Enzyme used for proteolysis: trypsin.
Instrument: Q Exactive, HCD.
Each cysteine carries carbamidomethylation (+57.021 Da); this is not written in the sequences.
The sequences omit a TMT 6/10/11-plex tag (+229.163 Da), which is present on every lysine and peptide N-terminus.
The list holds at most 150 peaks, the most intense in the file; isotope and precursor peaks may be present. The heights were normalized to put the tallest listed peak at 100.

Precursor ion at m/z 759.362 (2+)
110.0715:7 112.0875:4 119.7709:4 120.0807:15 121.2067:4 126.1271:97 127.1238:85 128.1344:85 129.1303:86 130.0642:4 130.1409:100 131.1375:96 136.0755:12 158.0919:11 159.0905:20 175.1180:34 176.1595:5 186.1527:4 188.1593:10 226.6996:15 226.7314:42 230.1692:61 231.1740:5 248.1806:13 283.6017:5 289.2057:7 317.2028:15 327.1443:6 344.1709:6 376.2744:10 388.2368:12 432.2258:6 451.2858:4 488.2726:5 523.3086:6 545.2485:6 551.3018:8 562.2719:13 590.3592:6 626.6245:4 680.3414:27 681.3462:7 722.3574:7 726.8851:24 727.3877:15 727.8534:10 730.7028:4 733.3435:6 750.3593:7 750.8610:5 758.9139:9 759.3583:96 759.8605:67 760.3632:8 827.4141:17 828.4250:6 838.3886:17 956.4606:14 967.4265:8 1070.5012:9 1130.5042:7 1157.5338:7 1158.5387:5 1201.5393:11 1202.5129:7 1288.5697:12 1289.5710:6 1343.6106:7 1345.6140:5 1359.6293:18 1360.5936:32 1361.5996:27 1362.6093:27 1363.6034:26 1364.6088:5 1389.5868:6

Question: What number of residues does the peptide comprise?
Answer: 10 residues long.

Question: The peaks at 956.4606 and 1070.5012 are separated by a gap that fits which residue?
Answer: The gap equals 114.0406 and corresponds to asparagine (N), which has a residue mass of 114.0429.

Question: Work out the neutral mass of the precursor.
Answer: With 1.00728 as the proton mass, (m/z − 1.00728) × 2 = 1516.709 Da.

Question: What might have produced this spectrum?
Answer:
* SAYEFENSWR, probability 0.99

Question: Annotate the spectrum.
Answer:
- y1, 175.1180
- y4, 562.2719
- y6, 838.3886
- y7, 967.4265
- y8, 1130.5042
- y9, 1201.5393
- b1, 317.2028
- b2, 388.2368
- b3, 551.3018
- b4, 680.3414
- b5, 827.4141
- b6, 956.4606
- b7, 1070.5012
- b8, 1157.5338
- b9, 1343.6106
- y1-NH3, 158.0919
- y2-NH3, 344.1709
- y4-NH3, 545.2485
- a1, 289.2057
- a3, 523.3086
- prec-H2O 2+, 750.3593
- prec 2+, 759.3583
- immonium R-NH3, 112.0875
- immonium F, 120.0807
- immonium Y, 136.0755
- immonium W, 159.0905
- tag ion, 230.1692
- tag reporter, 126.1271
- tag reporter, 127.1238
- tag reporter, 128.1344
- tag reporter, 129.1303
- tag reporter, 130.1409
- tag reporter, 131.1375
- tag ion isotope, 231.1740
- b4 isotope, 681.3462
- prec-H2O 2+ isotope, 750.8610
- prec 2+ isotope, 759.8605
- prec 2+ 2nd isotope, 760.3632
- b5 isotope, 828.4250
- b8 isotope, 1158.5387